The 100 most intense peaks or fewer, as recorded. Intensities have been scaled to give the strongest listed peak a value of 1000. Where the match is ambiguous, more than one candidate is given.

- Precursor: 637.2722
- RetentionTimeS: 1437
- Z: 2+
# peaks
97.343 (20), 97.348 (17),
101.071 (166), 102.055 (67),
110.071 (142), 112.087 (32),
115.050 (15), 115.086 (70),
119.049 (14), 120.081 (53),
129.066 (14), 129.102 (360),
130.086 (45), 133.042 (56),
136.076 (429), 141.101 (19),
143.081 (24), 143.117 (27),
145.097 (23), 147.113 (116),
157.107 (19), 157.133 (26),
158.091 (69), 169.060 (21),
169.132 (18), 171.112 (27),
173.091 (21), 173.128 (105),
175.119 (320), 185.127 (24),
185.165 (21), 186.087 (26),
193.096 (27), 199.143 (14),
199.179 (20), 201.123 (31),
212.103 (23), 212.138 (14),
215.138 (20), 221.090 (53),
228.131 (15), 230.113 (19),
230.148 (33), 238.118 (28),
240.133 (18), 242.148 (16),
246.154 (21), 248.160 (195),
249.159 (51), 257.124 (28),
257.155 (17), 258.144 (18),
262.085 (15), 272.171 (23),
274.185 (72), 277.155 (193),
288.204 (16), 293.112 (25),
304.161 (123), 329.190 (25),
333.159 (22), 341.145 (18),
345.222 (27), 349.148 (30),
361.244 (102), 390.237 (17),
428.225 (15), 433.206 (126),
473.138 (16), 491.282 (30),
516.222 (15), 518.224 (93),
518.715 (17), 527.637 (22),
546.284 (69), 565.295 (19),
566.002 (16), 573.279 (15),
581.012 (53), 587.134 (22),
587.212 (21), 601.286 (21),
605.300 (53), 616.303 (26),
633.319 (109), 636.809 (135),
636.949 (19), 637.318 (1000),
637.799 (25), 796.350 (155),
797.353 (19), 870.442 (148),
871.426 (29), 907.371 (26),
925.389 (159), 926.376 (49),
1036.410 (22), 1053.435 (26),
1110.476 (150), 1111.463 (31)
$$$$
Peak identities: {"175.12": "y1 +R", "304.16": "y2 +E", "433.21": "y3 +E", "546.28": "y4 +I", "633.32": "y5 +S", "796.35": "y6 +M(+31.99)", "925.39": "y7 +E", "1053.44": "y8 +Q", "1110.48": "y9 +G", "221.09": "b2 +YG", "349.15": "b3 +Q", "157.11": "y1-H2O", "158.09": "y1-NH3", "616.30": "y5-NH3", "907.37": "y7-H2O", "1036.41": "y8-NH3", "518.22": "y8-H2O++", "518.72": "y8-NH3++", "193.10": "a2", "101.07": "imm. Q", "102.06": "imm. E", "112.09": "imm. R-NH3", "136.08": "imm. Y", "797.35": "y6 M+1"}
Peptide candidates:
  YGQEM(+31.99)SIEER (prob. 0.90)
Mods: dioxidation on M5
Elemental formula: C51H80N14O22S
Calculated mass: 1272.5292 Da
Error: +0.5 ppm
Matched intensity: 36%
Protein: Xylose isomerase (Moth_2026, Q2RGW7)
Location: 47-56
Taxon: Moorella thermoacetica
Measured neutral mass: 1272.530 Da

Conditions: This one is from Moorella thermoacetica ATCC 39073. The study asks how sporulation temperature affects the structure and protein composition of Moorella thermoacetica spores. Spores were produced at the optimal (55 °C) or low-limit (45 °C) temperature, and total spore protein extracts were compared by label-free shotgun proteomics on three biological replicates per temperature. Conditions of this sample: strain: ATCC 39073; material: spores; treatment: sporulation at 55 °C; medium: meat liver agar; extract: total spore protein extract. Digestion: trypsin. Measured on Exactive Plus (HCD).